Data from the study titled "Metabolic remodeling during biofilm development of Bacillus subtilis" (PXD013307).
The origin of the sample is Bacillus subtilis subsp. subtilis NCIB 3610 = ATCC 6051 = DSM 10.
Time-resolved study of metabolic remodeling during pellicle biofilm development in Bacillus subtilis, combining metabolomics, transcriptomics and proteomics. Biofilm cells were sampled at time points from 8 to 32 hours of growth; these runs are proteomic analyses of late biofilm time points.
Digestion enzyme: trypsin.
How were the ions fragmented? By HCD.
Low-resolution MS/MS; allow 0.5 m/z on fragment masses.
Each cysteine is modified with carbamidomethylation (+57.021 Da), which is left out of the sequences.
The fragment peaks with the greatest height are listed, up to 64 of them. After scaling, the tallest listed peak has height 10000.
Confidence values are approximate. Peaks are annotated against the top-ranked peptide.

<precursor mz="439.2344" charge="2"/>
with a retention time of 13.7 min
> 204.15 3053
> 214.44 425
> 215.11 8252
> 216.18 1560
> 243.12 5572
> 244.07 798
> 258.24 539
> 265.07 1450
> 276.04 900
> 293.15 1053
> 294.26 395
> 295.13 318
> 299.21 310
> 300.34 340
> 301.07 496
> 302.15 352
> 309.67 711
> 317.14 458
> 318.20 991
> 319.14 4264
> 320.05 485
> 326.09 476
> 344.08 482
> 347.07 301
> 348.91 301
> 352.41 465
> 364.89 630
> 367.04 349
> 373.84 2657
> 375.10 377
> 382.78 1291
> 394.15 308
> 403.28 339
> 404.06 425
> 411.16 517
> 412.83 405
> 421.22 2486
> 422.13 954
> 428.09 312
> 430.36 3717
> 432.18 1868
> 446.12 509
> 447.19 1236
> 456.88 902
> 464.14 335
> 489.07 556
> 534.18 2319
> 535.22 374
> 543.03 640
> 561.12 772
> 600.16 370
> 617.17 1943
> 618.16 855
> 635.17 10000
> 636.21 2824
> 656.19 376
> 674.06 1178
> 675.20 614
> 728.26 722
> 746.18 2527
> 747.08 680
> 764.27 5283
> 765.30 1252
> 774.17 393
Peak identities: y2 (204.15), y3 (319.14), y4 (447.19), y5 (534.18), y6 (635.17), y6 2+ (318.20), y7 (764.27), y7 2+ (382.78), b2 (243.12), b3 (344.08), b6 (674.06), y3-H2O (301.07), y6-H2O (617.17), b3-H2O (326.09), b6-H2O (656.19), a2 (215.11), precursor-H2O 2+ (430.36), y5 isotope (535.22), y6-H2O isotope (618.16), y6 isotope (636.21), b6 isotope (675.20), y7 isotope (765.30)
First choice: IETSKDGK
Match confidence: 0.99
Modifications: none; Chemical formula: C36H64N10O15; Calculated monoisotopic mass: 876.4553 Da; Mass error: -1.2 ppm; Matched intensity: 65%; Bonds covered: 6 of 7; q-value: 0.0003; Species: Bacillus subtilis; Order not fixed by the main ion series: G7-K8